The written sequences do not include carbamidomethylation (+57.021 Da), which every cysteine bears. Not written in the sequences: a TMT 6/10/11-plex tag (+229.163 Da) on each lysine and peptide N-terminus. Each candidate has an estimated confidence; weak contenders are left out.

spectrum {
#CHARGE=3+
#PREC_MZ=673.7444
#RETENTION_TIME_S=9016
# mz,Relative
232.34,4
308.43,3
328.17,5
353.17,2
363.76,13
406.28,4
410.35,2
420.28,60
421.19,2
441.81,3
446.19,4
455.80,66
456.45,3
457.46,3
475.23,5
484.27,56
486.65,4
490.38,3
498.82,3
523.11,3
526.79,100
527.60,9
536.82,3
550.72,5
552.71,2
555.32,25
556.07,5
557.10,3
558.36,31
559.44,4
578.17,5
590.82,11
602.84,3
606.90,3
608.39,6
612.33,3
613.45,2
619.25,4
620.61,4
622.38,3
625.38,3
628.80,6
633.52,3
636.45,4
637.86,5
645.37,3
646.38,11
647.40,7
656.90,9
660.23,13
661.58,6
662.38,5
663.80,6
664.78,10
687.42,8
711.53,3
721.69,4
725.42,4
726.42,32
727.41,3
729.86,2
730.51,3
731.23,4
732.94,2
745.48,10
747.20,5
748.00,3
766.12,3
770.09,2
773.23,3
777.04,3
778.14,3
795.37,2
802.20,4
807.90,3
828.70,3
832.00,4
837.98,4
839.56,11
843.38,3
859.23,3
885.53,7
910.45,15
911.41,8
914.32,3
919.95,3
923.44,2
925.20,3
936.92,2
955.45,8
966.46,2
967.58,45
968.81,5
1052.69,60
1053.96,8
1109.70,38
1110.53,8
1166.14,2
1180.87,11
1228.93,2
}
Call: GSALPALAGPPLVSLTLGR
Conf.: 99%
Mass error: +1.1 ppm
Matched intensity: 66%
Bond coverage: 8 of 18
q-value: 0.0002
Taxon: Paratrimastix pyriformis
Order taken from the database: G1-L4, P5-A6, P10-L12, S14-L15, T16-R19
Matched peaks: 526.79 y10²⁺ | 455.80 b8²⁺ | 1052.69 y10 | 420.28 b7²⁺ | 484.27 b9²⁺ | 967.58 b9 | 1109.70 y11 | 726.42 b6 | 558.36 b4 | 555.32 y11²⁺ | 910.45 b8 | 363.76 b6²⁺ | 590.82 y12²⁺ | 1180.87 y12 | 839.56 b7 | 646.38 y6 | 745.48 y7 | 687.42 b13²⁺ | 911.41 b8 13C | 1110.53 y11 13C | 446.19 y4

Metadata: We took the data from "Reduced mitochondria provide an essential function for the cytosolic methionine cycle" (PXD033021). Sample species: Paratrimastix pyriformis. Experimental condition: material: cells; tmt channels: differential centrifugation subcellular fractions (LOPIT). The proteins underwent trypsin digestion. Instrument used: Orbitrap Fusion. Fragmentation used: CID. Fragments were measured at unit resolution, so match them within 0.5 m/z.